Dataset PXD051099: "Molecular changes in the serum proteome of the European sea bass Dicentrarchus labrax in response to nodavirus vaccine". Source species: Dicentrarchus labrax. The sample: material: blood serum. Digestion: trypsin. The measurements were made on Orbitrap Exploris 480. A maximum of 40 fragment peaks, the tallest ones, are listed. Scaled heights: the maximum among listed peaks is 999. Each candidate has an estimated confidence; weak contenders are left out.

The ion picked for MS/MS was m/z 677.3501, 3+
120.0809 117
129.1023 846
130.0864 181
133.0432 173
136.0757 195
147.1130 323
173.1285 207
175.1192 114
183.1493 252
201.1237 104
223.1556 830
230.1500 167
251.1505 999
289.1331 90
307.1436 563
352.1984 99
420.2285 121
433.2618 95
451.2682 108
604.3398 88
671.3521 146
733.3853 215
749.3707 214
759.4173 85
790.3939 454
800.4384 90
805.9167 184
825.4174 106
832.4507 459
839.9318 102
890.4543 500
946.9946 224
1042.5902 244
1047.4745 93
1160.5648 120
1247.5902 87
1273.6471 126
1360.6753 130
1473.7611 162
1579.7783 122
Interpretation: HLTVPVSERAN[Deamidated]YELLC[Carbamidomethyl]K (strong)
Calculated monoisotopic mass: 2029.0303 Da; Intensity explained: 72%; Backbone bonds with an ion: 9 of 16; Observed mass: 2029.028 Da; Order not shown by the fragments: P5-N11, Y12-E13
Fragment assignments: 129.1023 (y1-H2O) | 130.0864 (y1-NH3) | 133.0432 (imm C(cam)) | 136.0757 (imm Y) | 147.1130 (y1) | 173.1285 (internal-TV-CO) | 201.1237 (internal-TV) | 223.1556 (a2) | 251.1505 (b2) | 289.1331 (y2-H2O) | 307.1436 (y2) | 352.1984 (b3) | 420.2285 (y3) | 451.2682 (b4) | 671.3521 (parent-H2O(3+)) | 749.3707 (b13(2+)) | 790.3939 (y13(2+)) | 805.9167 (b14(2+)) | 825.4174 (y6) | 839.9318 (y14(2+)) | 890.4543 (y15(2+)) | 946.9946 (y16(2+)) | 1579.7783 (y13)